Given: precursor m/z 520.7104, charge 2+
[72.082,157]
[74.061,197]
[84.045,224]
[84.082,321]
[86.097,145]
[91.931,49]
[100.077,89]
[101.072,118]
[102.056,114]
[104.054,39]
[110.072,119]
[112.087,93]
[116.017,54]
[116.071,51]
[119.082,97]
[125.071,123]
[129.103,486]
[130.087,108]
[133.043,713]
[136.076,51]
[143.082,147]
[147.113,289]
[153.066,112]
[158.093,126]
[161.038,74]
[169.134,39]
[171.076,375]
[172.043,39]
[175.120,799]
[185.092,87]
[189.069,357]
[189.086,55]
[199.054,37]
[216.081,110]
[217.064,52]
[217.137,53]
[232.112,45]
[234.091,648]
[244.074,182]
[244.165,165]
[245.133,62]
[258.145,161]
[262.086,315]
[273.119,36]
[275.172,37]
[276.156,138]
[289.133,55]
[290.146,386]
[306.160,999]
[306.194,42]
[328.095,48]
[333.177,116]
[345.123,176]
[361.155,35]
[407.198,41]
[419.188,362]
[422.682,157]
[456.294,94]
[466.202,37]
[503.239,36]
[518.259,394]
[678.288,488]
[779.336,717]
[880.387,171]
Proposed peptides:
1. C(cam)TTC(cam)VEDR [very high, 99%]
Elemental formula: C38H65N13O17S2
Monoisotopic mass: 1039.4063 Da
Error: -0.0 ppm
Backbone bonds with an ion: 7 of 7
Protein: Claudin-6 (Cldn6, Q9Z262)
Taxon: Mus musculus
Neutral mass: 1039.406 Da
Order taken from the database: none
Interpreted peaks: 175.12 y1; 290.15 y2; 419.19 y3; 518.26 y4; 678.29 y5; 779.34 y6; 880.39 y7; 262.09 b2; 158.09 y1-NH3; 273.12 y2-NH3; 244.07 b2-H2O; 345.12 b3-H2O; 133.04 a1; 234.09 a2; 361.16 TC(cam)V internal; 72.08 imm(V); 74.06 imm(T); 84.05 imm(E-H2O); 102.06 imm(E); 112.09 imm(R-NH3)

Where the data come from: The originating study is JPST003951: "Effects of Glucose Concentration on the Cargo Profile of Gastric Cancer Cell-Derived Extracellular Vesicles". Species: Mus musculus. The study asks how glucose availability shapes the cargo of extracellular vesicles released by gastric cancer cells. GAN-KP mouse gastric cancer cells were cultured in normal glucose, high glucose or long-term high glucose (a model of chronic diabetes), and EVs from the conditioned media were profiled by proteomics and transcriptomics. Digest: trypsin. MS/MS acquired on Q Exactive.